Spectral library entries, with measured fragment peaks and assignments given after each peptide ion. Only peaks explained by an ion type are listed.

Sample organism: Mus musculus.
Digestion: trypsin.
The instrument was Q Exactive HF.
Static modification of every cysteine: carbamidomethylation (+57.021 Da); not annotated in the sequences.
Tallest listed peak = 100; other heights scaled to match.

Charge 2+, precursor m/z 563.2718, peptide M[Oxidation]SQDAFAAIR
- 101.071/30 Q immonium
- 120.081/18 F immonium
- 159.076/17 int. DA-CO
- 171.077/16 b2-CH4SO
- 175.119/39 y1
- 187.071/16 int. DA
- 207.080/17 a2
- 235.074/35 b2
- 288.203/11 y2
- 359.239/36 y3
- 363.133/11 b3
- 430.278/65 y4
- 577.346/73 y5
- 648.384/68 y6
- 763.409/100 y7
- 874.439/15 y8-NH3
- 891.468/35 y8
- 978.496/50 y9
Est. probability: 99%

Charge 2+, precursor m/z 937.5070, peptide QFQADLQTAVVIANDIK
- 101.071/29 a1
- 120.081/20 F immonium
- 147.113/22 y1
- 260.198/17 y2
- 276.135/33 b2
- 386.182/16 b3-H2O
- 387.166/100 b3-NH3
- 404.194/22 b3
- 458.203/26 b4-NH3
- 489.266/20 y4
- 560.303/64 y5
- 572.246/17 b5-H2O
- 573.230/59 b5-NH3
- 673.387/60 y6
- 772.453/32 y7
- 871.525/23 y8
- 928.498/52 prec-H2O 2+
- 942.562/29 y9
- 1043.610/91 y10
- 1171.673/31 y11
- 1284.750/23 y12
- 1285.755/24 y12 iso1
- 1399.773/18 y13
Est. probability: 99%

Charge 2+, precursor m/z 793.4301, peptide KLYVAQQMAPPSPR
- 101.108/4 a1
- 136.076/4 Y immonium
- 171.113/3 int. VA
- 175.119/6 y1
- 224.175/4 b2-H2O
- 235.144/4 int. YV-CO
- 242.186/11 b2
- 263.138/4 int. YV
- 272.171/11 y2
- 277.155/5 int. LY
- 328.162/3 int. AQQ
- 376.222/4 int. LYV
- 377.253/5 a3
- 387.238/4 b3-H2O
- 405.250/11 b3
- 456.256/4 y4
- 476.322/14 a4
- 504.318/12 b4
- 536.284/11 y5-NH3
- 553.309/100 y5
- 575.353/12 b5
- 624.346/37 y6
- 755.386/28 y7
- 784.920/4 prec-NH3 2+
- 785.419/6 prec-NH3 2+ iso1
- 866.421/3 y8-NH3
- 883.448/31 y8
- 962.511/4 b8
- 1011.503/28 y9
- 1033.554/20 b9
- 1082.540/70 y10
- 1181.609/31 y11
- 1344.674/35 y12
- 1457.749/15 y13
Est. probability: 99%

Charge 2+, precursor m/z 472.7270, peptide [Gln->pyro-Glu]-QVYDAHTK
- 110.071/15 H immonium
- 129.102/16 y1-H2O
- 130.086/8 y1-NH3
- 136.076/100 Y immonium
- 147.113/10 y1
- 183.113/50 a2
- 209.104/3 int. AH
- 211.107/4 b2
- 239.113/2 int. HT
- 248.160/14 y2
- 251.102/2 int. YD-CO
- 279.097/11 int. YD
- 324.131/2 int. DAH
- 358.672/3 y6-H2O 2+
- 359.165/2 y6-NH3 2+
- 367.208/3 y3-H2O
- 367.677/25 y6 2+
- 374.171/2 b3
- 385.219/8 y3
- 425.178/4 int. DAHT
- 438.246/3 y4-H2O
- 456.256/17 y4
- 463.720/5 prec-H2O 2+
- 553.272/8 y5-H2O
- 571.283/31 y5
- 716.338/3 y6-H2O
- 734.344/18 y6
Est. probability: 99%